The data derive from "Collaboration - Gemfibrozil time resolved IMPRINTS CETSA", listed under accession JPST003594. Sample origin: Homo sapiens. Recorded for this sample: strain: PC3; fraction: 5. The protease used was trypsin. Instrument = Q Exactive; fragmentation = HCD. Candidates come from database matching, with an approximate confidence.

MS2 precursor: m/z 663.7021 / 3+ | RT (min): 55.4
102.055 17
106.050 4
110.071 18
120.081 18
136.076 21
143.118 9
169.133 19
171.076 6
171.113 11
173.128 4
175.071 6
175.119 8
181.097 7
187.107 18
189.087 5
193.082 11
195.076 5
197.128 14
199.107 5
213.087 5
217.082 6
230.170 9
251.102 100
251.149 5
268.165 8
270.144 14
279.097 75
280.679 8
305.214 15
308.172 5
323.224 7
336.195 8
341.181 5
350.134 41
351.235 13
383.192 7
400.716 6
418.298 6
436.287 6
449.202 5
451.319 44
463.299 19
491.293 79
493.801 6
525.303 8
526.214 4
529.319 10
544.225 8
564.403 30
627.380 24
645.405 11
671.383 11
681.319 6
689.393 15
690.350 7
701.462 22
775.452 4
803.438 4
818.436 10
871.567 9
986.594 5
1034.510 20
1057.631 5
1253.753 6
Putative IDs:
* DYAVSTVPVADGLHLK[TMTpro], 0.99
Mods: a TMTpro tag on K16
Chemical formula: C84[13C]7H146N20[15N]2O27
Calculated monoisotopic mass: 1988.0903 Da
Intensity explained: 61%
Protein match: N(G),N(G)-dimethylarginine dimethylaminohydrolase 1 (DDAH1, O94760)
Precursor neutral mass: 1988.084 Da
Fragment assignments: 110.071 immonium H; 136.076 immonium Y; 143.118 internal AV-CO; 169.133 internal VP-CO; 171.076 internal ST-H2O; 171.113 internal AV; 187.107 internal VS; 189.087 internal ST; 197.128 internal VP; 251.102 a2; 251.149 internal LH; 268.165 internal PVA; 279.097 b2; 305.214 cleaved tag; 308.172 internal GLH; 350.134 b3; 351.235 y3 2+; 383.192 internal PVAD; 436.287 y5 2+; 449.202 b4; 451.319 y1; 493.801 y6 2+; 529.319 y7 2+; 564.403 y2; 627.380 y9 2+; 701.462 y3; 871.567 y5; 986.594 y6; 1057.631 y7; 1253.753 y9